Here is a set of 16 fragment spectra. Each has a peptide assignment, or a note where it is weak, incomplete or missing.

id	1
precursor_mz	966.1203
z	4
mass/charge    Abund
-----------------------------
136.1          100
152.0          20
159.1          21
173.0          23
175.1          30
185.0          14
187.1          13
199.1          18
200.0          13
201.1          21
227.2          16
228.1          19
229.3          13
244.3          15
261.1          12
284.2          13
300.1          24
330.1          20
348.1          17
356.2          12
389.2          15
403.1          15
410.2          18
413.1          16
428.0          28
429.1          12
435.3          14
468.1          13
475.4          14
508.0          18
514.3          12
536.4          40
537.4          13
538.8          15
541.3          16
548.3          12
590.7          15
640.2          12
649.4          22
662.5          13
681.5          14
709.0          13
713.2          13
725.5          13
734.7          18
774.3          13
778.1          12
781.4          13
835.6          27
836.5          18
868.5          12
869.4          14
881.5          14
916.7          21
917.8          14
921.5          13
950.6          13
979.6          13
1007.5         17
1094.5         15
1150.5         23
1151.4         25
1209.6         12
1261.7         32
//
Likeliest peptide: no confident match
Measured neutral mass: 3860.452 Da

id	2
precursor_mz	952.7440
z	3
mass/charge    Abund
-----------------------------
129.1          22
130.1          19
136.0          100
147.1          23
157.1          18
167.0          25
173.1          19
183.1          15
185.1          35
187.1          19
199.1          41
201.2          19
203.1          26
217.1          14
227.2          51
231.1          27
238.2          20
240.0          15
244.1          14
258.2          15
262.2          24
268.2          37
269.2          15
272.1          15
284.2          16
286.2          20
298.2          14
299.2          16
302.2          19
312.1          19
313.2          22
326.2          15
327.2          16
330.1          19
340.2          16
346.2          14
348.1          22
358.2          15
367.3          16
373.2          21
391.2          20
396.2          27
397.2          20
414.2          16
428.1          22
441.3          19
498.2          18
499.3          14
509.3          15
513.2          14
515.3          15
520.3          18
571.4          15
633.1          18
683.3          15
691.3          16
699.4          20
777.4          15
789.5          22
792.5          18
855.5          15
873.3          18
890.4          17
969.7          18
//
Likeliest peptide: unidentified
Measured neutral mass: 2855.210 Da

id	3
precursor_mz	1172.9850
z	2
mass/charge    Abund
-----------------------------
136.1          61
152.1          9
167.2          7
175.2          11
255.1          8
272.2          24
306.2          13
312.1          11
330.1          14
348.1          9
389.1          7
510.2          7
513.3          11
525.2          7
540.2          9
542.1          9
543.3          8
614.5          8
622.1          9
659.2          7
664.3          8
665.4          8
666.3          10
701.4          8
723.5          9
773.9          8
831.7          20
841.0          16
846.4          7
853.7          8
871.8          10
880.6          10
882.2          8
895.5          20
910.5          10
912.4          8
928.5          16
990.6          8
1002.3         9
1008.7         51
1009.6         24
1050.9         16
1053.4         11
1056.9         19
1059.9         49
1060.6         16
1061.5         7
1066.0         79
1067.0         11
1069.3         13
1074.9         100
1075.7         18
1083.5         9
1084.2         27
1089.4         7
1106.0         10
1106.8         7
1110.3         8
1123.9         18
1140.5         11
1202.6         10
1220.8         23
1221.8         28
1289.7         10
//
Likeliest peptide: no peptide assigned
Measured neutral mass: 2343.955 Da

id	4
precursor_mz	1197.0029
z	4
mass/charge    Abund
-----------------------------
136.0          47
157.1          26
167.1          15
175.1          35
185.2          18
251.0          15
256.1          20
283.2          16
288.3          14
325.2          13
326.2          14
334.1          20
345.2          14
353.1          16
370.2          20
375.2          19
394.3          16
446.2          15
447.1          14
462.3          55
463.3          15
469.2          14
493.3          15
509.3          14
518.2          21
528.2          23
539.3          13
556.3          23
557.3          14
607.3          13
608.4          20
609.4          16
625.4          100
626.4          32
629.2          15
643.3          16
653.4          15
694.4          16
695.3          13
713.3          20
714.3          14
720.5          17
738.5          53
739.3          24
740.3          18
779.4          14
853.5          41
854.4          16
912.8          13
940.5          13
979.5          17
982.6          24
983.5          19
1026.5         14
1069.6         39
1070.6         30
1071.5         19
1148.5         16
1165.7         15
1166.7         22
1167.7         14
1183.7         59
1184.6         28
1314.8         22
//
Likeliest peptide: unassigned
Measured neutral mass: 4783.982 Da

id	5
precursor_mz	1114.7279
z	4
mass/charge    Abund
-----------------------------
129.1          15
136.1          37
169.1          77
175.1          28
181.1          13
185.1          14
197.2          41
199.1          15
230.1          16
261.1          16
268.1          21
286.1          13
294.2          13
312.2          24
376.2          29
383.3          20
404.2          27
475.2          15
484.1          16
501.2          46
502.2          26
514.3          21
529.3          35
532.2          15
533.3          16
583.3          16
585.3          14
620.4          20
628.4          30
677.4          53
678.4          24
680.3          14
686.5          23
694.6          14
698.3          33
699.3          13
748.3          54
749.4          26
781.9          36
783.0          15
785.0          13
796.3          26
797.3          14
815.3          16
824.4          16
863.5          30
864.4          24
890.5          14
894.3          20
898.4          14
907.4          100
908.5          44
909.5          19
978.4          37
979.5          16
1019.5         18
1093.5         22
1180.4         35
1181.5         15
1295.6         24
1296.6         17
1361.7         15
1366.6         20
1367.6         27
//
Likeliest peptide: none found
Measured neutral mass: 4454.882 Da

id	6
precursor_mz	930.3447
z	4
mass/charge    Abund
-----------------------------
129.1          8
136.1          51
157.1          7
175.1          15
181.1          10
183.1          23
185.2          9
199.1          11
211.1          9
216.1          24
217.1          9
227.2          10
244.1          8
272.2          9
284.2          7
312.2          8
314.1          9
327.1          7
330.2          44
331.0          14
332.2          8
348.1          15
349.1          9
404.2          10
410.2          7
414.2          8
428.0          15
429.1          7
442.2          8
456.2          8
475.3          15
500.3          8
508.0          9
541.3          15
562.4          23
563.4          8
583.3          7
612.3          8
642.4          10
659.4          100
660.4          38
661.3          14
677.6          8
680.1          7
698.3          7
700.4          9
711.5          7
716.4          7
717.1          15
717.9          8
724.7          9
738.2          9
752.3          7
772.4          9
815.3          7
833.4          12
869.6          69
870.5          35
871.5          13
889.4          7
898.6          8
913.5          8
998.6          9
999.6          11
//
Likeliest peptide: no peptide assigned
Measured neutral mass: 3717.350 Da

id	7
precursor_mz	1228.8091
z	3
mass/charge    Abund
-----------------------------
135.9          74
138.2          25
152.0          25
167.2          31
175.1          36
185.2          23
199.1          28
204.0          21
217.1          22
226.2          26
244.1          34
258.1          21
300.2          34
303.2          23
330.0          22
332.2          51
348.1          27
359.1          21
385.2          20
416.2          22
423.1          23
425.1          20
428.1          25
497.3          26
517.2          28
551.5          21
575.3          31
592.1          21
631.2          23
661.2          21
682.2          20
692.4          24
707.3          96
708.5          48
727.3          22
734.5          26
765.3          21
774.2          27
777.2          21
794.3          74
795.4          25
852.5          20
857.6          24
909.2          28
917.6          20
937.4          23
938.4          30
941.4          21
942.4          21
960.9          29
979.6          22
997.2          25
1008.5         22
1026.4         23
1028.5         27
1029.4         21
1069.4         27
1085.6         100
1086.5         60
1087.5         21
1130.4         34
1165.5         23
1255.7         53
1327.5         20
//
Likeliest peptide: not identified
Measured neutral mass: 3683.405 Da

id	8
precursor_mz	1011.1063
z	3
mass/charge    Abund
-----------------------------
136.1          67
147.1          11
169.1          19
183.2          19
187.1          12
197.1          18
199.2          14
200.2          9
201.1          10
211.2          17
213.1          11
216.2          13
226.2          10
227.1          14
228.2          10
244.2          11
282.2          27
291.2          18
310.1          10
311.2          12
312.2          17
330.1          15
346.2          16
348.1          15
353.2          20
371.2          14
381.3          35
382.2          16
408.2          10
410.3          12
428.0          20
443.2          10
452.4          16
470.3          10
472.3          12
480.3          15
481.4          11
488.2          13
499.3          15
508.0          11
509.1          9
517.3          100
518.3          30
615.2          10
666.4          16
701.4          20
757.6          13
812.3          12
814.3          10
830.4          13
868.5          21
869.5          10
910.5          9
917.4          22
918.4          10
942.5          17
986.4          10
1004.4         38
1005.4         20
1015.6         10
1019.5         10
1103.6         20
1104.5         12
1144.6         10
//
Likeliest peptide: VPIAVGESDFENLNTEDVSSES[Phospho]DPEGSK (prob. 0.75); alternatively VPIAVGESDFENLNTEDVSS[Phospho]ESDPEGSK (prob. 0.15)
Organism: Mus musculus
Measured neutral mass: 3030.297 Da
Marked peaks for the leading candidate: 147.1 -> y1, 169.1 -> a2, 197.1 -> b2, 216.2 -> y2-H2O, 282.2 -> a3, 291.2 -> y3, 310.1 -> b3, 381.3 -> b4, 452.4 -> a5, 480.3 -> b5, 499.3 -> y5-H2O, 517.3 -> y5, 518.3 -> y5 isotope, 615.2 -> y6-NH3, 666.4 -> b7, 830.4 -> y8-H3PO4, 868.5 -> b9, 869.5 -> b9 isotope, 917.4 -> y9-H3PO4, 918.4 -> y9-H3PO4 isotope, 1004.4 -> y10-H3PO4, 1005.4 -> y10-H3PO4 isotope, 1015.6 -> b10, 1103.6 -> y11-H3PO4, 1104.5 -> y11-H3PO4 isotope, 1144.6 -> b11

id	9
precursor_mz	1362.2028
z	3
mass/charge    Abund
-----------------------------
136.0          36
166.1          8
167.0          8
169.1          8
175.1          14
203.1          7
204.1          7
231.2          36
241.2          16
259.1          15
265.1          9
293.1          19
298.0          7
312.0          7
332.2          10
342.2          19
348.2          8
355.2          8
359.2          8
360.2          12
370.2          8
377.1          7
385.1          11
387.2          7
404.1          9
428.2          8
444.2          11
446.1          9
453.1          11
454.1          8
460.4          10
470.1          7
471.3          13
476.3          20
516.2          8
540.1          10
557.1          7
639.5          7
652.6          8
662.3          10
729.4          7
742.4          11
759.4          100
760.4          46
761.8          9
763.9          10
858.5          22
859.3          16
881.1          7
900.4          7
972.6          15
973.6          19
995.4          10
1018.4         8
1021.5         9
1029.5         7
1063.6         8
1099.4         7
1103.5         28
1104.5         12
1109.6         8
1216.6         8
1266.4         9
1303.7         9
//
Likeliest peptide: unknown
Measured neutral mass: 4083.587 Da

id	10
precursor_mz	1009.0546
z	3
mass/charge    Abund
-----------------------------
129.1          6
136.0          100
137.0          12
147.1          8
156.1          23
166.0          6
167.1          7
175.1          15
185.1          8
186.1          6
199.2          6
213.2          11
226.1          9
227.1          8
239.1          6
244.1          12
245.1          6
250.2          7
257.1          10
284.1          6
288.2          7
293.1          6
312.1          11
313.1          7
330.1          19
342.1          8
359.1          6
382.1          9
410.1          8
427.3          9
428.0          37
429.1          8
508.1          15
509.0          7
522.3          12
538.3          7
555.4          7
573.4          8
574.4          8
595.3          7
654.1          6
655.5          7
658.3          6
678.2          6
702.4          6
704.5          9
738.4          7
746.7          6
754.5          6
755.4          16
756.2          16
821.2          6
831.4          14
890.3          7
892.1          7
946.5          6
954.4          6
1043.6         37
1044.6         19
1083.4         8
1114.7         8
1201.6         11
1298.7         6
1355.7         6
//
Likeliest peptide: RSS[Phospho]S[Phospho]NESFSS[Phospho]NQSADSAPDEETLALR (prob. 0.15); alternatively RSS[Phospho]S[Phospho]NESFSSNQS[Phospho]ADSAPDEETLALR (prob. 0.10); alternatively RSS[Phospho]S[Phospho]NES[Phospho]FSSNQSADSAPDEETLALR (prob. 0.05); alternatively RS[Phospho]SS[Phospho]NESFSS[Phospho]NQSADSAPDEETLALR (prob. 0.05); alternatively other (prob. 0.65)
Measured neutral mass: 3024.142 Da
Marked peaks for the leading candidate: 129.1 -> a1, 175.1 -> y1, 226.1 -> b2-H2O, 244.1 -> b2, 288.2 -> y2, 359.1 -> y3, 522.3 -> y9++, 555.4 -> y5-H2O, 573.4 -> y5, 702.4 -> y6, 821.2 -> b6, 831.4 -> y7, 890.3 -> b7-H2O, 946.5 -> y8, 1043.6 -> y9, 1044.6 -> y9 isotope, 1114.7 -> y10, 1201.6 -> y11, 1298.7 -> y12-H2O

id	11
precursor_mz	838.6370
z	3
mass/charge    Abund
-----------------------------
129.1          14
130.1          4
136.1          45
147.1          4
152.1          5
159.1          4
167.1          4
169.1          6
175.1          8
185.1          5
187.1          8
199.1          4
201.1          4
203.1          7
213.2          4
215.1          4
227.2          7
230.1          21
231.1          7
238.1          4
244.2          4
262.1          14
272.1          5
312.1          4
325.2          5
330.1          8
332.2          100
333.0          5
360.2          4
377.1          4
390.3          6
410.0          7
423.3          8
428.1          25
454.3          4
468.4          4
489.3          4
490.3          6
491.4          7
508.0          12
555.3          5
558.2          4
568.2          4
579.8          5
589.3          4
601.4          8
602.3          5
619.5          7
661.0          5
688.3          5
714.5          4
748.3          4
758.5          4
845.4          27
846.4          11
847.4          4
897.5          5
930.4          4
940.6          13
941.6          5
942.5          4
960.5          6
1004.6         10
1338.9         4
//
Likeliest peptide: TEEESETES[Phospho]EGS[Phospho]VDPEELDSR (prob. 0.30); alternatively TEEES[Phospho]ETESEGS[Phospho]VDPEELDSR (prob. 0.25); alternatively TEEESET[Phospho]ESEGS[Phospho]VDPEELDSR (prob. 0.20); alternatively TEEES[Phospho]ETES[Phospho]EGSVDPEELDSR (prob. 0.10); alternatively other (prob. 0.15)
Organism: Mus musculus
Measured neutral mass: 2512.889 Da
Marked peaks for the leading candidate: 175.1 -> y1, 203.1 -> a2, 213.2 -> b2-H2O, 244.2 -> y2-H2O, 262.1 -> y2, 332.2 -> a3, 377.1 -> y3, 423.3 -> y7++, 490.3 -> y4, 558.2 -> b5-H2O, 601.4 -> y5-H2O, 748.3 -> y6, 845.4 -> y7, 846.4 -> y7 isotope, 960.5 -> y8

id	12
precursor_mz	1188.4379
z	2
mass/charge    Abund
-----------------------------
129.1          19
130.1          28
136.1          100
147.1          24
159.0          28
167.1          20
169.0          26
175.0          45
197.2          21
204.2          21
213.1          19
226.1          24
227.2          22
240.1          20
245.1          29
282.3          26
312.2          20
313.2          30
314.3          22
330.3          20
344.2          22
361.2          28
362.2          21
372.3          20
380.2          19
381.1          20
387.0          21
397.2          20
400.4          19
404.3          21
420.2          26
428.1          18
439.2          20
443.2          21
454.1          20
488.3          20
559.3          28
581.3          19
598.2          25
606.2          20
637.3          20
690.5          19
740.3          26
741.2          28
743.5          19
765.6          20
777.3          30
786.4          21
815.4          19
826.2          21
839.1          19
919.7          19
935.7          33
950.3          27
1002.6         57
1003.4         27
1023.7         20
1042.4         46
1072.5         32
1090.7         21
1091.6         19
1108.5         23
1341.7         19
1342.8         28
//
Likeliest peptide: unknown
Measured neutral mass: 2374.861 Da

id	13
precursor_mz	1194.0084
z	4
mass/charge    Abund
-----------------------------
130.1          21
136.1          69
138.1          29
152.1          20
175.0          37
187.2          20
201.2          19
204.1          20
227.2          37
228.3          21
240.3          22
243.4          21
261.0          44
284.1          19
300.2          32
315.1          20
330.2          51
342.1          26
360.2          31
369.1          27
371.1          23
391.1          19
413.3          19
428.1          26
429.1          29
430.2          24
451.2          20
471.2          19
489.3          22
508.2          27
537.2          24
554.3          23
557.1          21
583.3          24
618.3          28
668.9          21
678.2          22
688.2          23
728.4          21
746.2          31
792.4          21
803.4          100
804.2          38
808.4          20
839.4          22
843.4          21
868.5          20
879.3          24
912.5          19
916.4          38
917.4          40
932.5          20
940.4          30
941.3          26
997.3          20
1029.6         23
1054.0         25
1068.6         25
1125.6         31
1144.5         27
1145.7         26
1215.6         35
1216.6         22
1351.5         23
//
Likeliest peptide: no peptide assigned
Measured neutral mass: 4772.004 Da

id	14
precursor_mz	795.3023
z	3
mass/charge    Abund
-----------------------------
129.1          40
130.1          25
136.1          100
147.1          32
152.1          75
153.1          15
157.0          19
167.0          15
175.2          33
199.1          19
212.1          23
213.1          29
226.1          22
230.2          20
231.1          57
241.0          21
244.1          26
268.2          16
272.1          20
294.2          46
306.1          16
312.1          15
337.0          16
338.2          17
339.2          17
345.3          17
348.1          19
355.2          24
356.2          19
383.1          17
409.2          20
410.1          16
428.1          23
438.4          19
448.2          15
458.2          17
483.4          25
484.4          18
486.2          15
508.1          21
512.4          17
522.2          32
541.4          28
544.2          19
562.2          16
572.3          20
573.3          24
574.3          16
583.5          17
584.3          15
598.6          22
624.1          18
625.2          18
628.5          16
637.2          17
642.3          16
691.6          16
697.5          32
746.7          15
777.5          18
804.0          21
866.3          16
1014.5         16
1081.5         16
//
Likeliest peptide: EENQTGPTTT[Phospho]PS[Phospho]DTQDLDM[Oxidation]K (prob. 0.25); alternatively EENQTGPTT[Phospho]T[Phospho]PSDTQDLDM[Oxidation]K (prob. 0.20); alternatively EENQTGPT[Phospho]TT[Phospho]PSDTQDLDM[Oxidation]K (prob. 0.20); alternatively EENQTGPTT[Phospho]TPS[Phospho]DTQDLDM[Oxidation]K (prob. 0.05); alternatively other (prob. 0.30)
Measured neutral mass: 2382.885 Da
Marked peaks for the leading candidate: 129.1 -> y1-H2O, 147.1 -> y1, 231.1 -> a2, 241.0 -> b2-H2O, 294.2 -> y2, 355.2 -> b3-H2O, 409.2 -> y3, 522.2 -> y4, 637.2 -> y5, 642.3 -> b6-NH3, 866.3 -> y7, 1014.5 -> y18-H3PO4++

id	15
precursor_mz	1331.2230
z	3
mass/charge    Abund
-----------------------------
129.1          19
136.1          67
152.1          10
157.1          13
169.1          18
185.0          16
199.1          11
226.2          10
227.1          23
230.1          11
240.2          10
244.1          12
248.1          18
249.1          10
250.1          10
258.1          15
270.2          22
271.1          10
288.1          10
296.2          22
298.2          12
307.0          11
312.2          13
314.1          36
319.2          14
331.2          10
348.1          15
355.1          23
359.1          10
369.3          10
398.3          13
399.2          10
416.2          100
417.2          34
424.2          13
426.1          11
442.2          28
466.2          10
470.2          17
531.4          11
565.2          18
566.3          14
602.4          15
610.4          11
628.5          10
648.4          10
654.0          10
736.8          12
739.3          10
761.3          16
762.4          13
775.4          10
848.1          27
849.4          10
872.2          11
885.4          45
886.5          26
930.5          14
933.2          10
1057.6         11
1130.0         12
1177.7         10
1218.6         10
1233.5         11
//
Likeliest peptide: none found
Measured neutral mass: 3990.647 Da

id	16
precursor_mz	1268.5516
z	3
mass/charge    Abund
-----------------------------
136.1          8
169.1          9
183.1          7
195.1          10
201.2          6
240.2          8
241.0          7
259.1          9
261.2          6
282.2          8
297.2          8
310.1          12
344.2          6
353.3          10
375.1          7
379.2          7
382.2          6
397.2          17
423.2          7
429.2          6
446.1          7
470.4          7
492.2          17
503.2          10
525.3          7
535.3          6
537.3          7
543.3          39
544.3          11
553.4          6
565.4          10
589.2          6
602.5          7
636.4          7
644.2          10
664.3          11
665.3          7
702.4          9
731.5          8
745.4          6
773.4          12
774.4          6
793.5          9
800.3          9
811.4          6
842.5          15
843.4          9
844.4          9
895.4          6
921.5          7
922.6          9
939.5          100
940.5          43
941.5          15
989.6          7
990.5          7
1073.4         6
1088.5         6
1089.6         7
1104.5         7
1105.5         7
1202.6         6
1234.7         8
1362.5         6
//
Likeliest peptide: GHDLS[Phospho]PLASDILT[Phospho]NTSGSMDEGDDYLPPTTPAVEK (prob. 0.25); alternatively GHDLS[Phospho]PLASDILTNTS[Phospho]GSMDEGDDYLPPTTPAVEK (prob. 0.20); alternatively GHDLS[Phospho]PLASDILTNTSGS[Phospho]MDEGDDYLPPTTPAVEK (prob. 0.20); alternatively GHDLS[Phospho]PLASDILTNT[Phospho]SGSMDEGDDYLPPTTPAVEK (prob. 0.15); alternatively other (prob. 0.20)
Organism: Mus musculus
Measured neutral mass: 3802.633 Da
Marked peaks for the leading candidate: 136.1 -> immonium Y, 195.1 -> b2, 259.1 -> y2-NH3, 282.2 -> a3, 310.1 -> b3, 344.2 -> b6++, 375.1 -> y3, 423.2 -> b4, 429.2 -> y4-NH3, 446.1 -> y4, 470.4 -> y9++, 492.2 -> b5-H3PO4, 525.3 -> y5-H2O, 537.3 -> b10++, 543.3 -> y5, 544.3 -> y5 isotope, 589.2 -> b6-H3PO4, 644.2 -> y6, 702.4 -> b7-H3PO4, 745.4 -> y7, 773.4 -> b8-H3PO4, 774.4 -> b8-H3PO4 isotope, 800.3 -> b7, 842.5 -> y8, 843.4 -> y8 isotope, 921.5 -> y9-H2O, 922.6 -> y9-NH3, 939.5 -> y9, 940.5 -> y9 isotope, 1073.4 -> b10, 1088.5 -> b11-H3PO4

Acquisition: Species: Mus musculus. Measured on Orbitrap Fusion Lumos. Fragment m/z values are accurate only to about 0.5.